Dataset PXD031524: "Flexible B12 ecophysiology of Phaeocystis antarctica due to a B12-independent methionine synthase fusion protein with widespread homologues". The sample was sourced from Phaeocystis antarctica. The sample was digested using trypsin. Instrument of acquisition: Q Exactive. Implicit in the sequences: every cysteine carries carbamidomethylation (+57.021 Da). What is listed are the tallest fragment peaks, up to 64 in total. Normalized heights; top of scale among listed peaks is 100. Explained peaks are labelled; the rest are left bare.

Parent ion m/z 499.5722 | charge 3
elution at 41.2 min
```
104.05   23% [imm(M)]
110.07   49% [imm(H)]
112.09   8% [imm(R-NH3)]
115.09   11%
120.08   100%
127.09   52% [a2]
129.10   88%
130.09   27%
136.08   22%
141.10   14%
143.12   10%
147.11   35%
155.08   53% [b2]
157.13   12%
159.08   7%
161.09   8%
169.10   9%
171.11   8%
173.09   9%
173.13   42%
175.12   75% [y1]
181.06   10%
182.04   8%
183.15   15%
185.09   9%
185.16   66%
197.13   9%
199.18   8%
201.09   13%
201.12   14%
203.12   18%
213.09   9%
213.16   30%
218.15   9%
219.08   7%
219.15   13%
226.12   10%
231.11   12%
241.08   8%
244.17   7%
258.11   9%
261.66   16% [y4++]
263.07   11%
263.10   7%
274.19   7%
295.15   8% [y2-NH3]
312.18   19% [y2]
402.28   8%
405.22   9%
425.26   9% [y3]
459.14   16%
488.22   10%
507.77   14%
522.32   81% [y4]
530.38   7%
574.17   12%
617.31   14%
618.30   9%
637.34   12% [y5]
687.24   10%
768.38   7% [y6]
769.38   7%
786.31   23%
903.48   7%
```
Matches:
* GPIDM(+15.99)AQMDPIHR: probable
* GPIDMAQM(+15.99)DPIHR: outside chance
Too few site-determining ions to place the modification firmly.
Chemical formula: C62H101N19O20S2
Monoisotopic mass: 1495.6912 Da
Precursor mass error: +2.4 ppm
Bonds covered: 7 of 12
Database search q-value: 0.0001
Taxon: Phaeocystis antarctica
Measured neutral mass: 1495.695 Da